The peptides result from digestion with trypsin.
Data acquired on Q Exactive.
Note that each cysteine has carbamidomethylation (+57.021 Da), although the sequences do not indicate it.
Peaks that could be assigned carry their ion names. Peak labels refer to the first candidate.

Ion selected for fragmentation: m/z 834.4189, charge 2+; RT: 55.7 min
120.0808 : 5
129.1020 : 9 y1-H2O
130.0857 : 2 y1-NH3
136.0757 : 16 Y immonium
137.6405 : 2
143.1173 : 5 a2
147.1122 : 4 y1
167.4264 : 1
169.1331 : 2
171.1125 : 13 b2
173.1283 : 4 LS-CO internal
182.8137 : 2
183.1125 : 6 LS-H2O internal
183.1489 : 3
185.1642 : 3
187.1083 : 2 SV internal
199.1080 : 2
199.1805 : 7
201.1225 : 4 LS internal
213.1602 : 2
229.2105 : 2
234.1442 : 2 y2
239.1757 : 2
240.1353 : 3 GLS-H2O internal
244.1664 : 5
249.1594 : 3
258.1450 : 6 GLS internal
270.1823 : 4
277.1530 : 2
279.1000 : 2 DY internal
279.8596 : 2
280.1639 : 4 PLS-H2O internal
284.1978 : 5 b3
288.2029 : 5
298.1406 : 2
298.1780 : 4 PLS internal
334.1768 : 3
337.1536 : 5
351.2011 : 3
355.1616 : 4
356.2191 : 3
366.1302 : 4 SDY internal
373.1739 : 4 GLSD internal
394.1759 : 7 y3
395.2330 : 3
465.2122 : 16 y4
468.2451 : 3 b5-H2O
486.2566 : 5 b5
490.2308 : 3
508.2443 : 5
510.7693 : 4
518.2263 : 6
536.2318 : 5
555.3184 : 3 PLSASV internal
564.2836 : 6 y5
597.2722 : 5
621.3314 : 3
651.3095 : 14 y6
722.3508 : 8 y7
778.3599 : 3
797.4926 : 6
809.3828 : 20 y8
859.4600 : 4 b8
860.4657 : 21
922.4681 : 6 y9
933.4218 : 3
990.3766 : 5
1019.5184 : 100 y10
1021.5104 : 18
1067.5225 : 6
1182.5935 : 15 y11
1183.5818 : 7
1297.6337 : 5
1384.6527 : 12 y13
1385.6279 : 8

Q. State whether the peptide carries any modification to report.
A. None to report.

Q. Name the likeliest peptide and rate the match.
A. IGLSDYPLSASVACSK [0.99]

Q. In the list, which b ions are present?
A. b2, b3, b5 and b8.

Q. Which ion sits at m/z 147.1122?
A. m/z 147.1122 = y1; the last residue (K), charge 1+.